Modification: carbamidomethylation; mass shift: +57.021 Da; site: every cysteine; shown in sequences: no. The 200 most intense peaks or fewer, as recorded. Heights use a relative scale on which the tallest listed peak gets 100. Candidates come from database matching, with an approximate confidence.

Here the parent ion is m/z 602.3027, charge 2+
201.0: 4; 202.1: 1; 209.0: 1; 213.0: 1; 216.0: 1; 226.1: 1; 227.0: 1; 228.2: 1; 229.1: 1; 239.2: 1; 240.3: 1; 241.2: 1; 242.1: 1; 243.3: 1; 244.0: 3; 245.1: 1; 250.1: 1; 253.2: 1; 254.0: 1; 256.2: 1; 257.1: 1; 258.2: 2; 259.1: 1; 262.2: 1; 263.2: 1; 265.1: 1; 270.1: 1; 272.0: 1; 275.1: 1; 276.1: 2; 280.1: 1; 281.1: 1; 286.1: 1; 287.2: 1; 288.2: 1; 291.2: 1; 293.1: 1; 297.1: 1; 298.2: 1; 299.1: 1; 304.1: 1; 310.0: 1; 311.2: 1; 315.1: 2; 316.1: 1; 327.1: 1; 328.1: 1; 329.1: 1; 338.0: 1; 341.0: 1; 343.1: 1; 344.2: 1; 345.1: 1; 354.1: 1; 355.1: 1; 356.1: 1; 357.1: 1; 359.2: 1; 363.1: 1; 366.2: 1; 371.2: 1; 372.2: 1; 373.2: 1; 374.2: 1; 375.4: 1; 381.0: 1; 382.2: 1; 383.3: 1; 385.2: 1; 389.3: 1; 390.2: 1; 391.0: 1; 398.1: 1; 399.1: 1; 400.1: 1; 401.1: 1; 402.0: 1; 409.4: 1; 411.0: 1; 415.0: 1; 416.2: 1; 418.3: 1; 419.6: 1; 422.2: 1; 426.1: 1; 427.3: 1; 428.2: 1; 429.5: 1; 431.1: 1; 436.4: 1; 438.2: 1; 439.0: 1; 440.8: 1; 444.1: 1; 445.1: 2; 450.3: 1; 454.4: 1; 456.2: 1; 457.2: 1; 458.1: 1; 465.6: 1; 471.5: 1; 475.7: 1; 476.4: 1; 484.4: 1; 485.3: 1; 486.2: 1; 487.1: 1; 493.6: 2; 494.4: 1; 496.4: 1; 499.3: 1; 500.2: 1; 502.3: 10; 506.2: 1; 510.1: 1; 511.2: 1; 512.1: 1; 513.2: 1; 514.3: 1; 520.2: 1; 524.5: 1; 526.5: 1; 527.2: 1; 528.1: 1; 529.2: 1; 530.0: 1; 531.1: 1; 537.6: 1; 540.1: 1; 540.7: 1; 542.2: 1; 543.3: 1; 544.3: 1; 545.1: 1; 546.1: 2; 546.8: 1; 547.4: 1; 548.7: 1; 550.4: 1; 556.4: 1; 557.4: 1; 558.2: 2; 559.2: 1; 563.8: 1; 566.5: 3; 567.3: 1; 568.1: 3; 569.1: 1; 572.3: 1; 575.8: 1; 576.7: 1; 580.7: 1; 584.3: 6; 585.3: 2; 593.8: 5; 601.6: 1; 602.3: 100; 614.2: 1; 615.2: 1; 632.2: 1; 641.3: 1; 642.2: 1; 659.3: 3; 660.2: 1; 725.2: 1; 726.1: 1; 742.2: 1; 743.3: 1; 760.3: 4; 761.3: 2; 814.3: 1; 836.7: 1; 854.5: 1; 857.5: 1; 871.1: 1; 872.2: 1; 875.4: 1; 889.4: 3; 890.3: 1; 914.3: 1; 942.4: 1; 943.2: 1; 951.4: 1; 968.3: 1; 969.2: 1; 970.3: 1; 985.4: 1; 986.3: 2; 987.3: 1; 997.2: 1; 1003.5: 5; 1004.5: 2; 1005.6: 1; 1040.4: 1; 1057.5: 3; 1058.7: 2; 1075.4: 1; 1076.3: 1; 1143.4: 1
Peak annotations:
502.3  y_8^2+
1003.5  y_8
760.3  y_6
201.0  b_2
889.4  y_7
659.3  y_5
244.0  y_2-18
1057.5  b_9
546.1  y_4
445.1  y_7^2+
315.1  b_3
761.3  y_6 M+1
1058.7  b_9 M+1
1004.5  y_8 M+1
262.2  y_2
814.3  b_7
890.3  y_7 M+1
373.2  y_3-17
444.1  b_4
660.2  y_5 M+1
390.2  y_3
942.4  b_8
527.2  b_5-18
943.2  b_8 M+1
297.1  b_3-18
426.1  b_4-18
1040.4  b_9-17
Best candidate: AENETLRQDK
Assignment confidence: confident, 99%
Modifications: none; Bond coverage: 8 of 9; Protein: Uncharacterized membrane protein YttA (yttA, Q795Q5); Residues: 152-161; Organism: Bacillus subtilis; Measured neutral mass: 1202.591 Da

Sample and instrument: Source species: Bacillus subtilis subsp. subtilis NCIB 3610 = ATCC 6051 = DSM 10. The sample: strain: NCIB 3610; material: pellicle biofilm cells; time: 28 h. The peptides come from proteins digested with trypsin. Spectra were acquired by HCD fragmentation. Expect fragment mass errors of up to 0.5 m/z.